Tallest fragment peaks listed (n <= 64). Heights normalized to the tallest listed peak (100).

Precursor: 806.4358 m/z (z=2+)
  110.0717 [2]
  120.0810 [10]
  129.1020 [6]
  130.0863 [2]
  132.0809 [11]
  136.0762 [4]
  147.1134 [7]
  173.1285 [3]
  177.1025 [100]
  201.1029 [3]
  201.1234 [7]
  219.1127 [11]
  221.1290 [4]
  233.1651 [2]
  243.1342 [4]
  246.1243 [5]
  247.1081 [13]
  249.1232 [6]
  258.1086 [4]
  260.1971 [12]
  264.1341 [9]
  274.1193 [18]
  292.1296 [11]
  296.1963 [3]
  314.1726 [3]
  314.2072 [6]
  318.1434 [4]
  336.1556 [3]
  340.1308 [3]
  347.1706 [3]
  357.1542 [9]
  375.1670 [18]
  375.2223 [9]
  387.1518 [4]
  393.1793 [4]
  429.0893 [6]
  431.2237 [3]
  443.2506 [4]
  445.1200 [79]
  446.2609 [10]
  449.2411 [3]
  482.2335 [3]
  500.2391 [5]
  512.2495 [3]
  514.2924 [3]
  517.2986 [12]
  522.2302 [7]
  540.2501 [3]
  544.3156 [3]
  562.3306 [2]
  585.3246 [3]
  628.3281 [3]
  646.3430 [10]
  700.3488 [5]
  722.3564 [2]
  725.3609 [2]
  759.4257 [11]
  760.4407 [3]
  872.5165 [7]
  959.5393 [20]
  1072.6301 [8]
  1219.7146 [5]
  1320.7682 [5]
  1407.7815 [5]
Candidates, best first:
* [+57.0215]-FSTFLSLLEAADLK - 90%
Modifications: carbamidomethylation on the N-terminus; Monoisotopic mass: 1610.8556 Da; Error: +0.9 ppm; Bond coverage: 13 of 13; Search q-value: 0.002; Protein: Periostin (POSTN, Q15063); Residues: 509-522; Taxon: Homo sapiens; Measured neutral mass: 1610.857 Da; Residues whose order the peaks leave open: none
Explained peaks:
a1: 177.1025
y9: 959.5393
b2-H2O: 274.1193
b3-H2O: 375.1670
y2: 260.1971
y5: 517.2986
y7: 759.4257
b2: 292.1296
y6: 646.3430
Imm-F: 120.0810
y4: 446.2609
y3: 375.2223
a2: 264.1341
y10: 1072.6301
int(LS): 201.1234
b4-H2O: 522.2302
y8: 872.5165
y1: 147.1134
y1-H2O: 129.1020
int(TF): 249.1232
int(LSL): 314.2072
y13: 1407.7815
y11: 1219.7146
int(AAD): 258.1086
int(TF-CO): 221.1290
int(STF-H2O): 318.1434
int(LE): 243.1342
int(EAAD): 387.1518
b3: 393.1793
int(SLLE): 443.2506
int(LS-CO): 173.1285
int(STF): 336.1556
int(LEA): 314.1726
int(LSL-H2O): 296.1963
b4: 540.2501
a4: 512.2495
y6-H2O: 628.3281
int(STFL): 449.2411
b6-H2O: 722.3564
y1-NH3: 130.0863

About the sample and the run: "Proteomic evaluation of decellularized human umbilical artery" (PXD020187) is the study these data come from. The sample material stems from Homo sapiens. The sample: material: umbilical artery; treatment: native (not decellularized). Proteolysis: trypsin. MS instrument: LTQ | fragmentation: HCD.